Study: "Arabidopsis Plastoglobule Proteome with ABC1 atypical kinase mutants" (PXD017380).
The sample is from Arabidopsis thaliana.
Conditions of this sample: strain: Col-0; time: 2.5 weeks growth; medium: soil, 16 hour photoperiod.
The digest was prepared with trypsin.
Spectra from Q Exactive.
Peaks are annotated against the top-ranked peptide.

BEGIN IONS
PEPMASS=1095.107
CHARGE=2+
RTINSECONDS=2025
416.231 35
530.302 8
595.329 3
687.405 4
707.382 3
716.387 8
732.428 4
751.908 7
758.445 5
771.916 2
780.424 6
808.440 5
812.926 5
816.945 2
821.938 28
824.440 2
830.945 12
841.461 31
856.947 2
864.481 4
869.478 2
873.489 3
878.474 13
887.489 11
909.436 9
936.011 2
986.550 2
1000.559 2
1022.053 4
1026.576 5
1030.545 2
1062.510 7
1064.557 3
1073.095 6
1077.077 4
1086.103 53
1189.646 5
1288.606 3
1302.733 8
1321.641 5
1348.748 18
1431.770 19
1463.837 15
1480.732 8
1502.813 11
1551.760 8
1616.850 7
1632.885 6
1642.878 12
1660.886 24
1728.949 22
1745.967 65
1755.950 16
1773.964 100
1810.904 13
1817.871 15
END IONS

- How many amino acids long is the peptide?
  19 residues long.

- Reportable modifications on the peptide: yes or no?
  Yes. The peptide carries the following: carbamidomethylation on K8.

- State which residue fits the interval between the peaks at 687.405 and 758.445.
  The interval measures 71.040 and matches alanine (A), residue mass 71.037.

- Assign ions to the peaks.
  * 687.405 = y7
* 758.445 = y8 +A
* 887.489 = y9 +E
* 1000.559 = y10 +L
* 1348.748 = y12 +K(cam)Y
* 530.302 = b4
* 841.461 = b7 +PVD
* 1026.576 = b8 +K(cam)
* 1189.646 = b9 +Y
* 595.329 = b9++
* 1302.733 = b10 +L
* 1431.770 = b11 +E
* 716.387 = b11++
* 1502.813 = b12 +A
* 751.908 = b12++
* 780.424 = b13++ +G
* 1660.886 = b14 +T
* 830.945 = b14++
* 1773.964 = b15 +L
* 936.011 = b16++ +P
* 986.550 = b17++ +T
* 1022.053 = b18++ +A
* 869.478 = y9-H2O
* 824.440 = b7-NH3
* 707.382 = b11-H2O++
* 771.916 = b13-NH3++
* 1642.878 = b14-H2O
* 821.938 = b14-H2O++
* 1755.950 = b15-H2O
* 878.474 = b15-H2O++
* 1632.885 = a14
* 1745.967 = a15
* 1086.103 = precursor-H2O++

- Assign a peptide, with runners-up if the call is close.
  RPYIPVDK(cam)YLEAGTLPTAK (90%)

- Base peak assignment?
  m/z 1773.964 is assigned as b15, that is, the first 15 residues (RPYIPVDKYLEAGTL), charge 1+.

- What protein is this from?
  ATP synthase gamma chain 1, chloroplastic (ATPC1, Q01908), residues 180 to 198 (not unique: other genes encoding it, 1).